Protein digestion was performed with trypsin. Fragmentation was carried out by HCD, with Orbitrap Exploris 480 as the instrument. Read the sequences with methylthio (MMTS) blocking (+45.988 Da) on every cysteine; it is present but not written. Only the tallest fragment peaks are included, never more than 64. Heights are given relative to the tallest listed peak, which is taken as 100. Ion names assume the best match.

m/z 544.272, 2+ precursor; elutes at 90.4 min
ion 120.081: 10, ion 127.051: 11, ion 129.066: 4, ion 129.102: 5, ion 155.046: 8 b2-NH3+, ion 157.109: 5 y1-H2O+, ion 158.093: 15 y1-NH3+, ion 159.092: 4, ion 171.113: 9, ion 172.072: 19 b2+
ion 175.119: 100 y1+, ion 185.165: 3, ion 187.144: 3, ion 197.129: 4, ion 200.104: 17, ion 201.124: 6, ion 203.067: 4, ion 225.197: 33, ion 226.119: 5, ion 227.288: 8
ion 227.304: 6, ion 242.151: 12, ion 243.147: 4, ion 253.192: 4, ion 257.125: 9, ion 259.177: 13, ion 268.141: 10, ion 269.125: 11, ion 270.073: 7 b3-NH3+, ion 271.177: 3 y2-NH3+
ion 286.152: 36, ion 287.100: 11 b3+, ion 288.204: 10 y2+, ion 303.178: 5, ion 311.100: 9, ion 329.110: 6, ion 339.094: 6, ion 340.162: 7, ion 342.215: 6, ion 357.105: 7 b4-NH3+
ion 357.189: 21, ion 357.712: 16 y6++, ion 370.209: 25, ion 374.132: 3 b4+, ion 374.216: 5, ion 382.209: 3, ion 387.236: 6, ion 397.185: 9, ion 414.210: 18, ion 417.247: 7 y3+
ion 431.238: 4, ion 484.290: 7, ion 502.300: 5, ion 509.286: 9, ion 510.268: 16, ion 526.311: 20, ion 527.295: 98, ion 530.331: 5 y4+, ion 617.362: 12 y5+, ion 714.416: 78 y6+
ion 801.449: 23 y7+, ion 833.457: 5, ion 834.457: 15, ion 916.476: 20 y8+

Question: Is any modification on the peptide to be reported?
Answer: No reportable modification.

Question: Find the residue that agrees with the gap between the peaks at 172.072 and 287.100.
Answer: Observed 115.028, residue mass 115.027, matched to aspartate (D).

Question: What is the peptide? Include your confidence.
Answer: GNDSPSLELR (confidence 0.99)

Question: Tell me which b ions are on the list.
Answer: b2, b3 and b4.

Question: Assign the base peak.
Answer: m/z 175.119 is labelled y1+, which refers to the last residue (R), charge 1+.

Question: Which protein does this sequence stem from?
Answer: Methylcrotonoyl-CoA carboxylase subunit alpha, mitochondrial (MCCA, Q42523), residues 583 to 592; it is shared, with other genes numbering 2.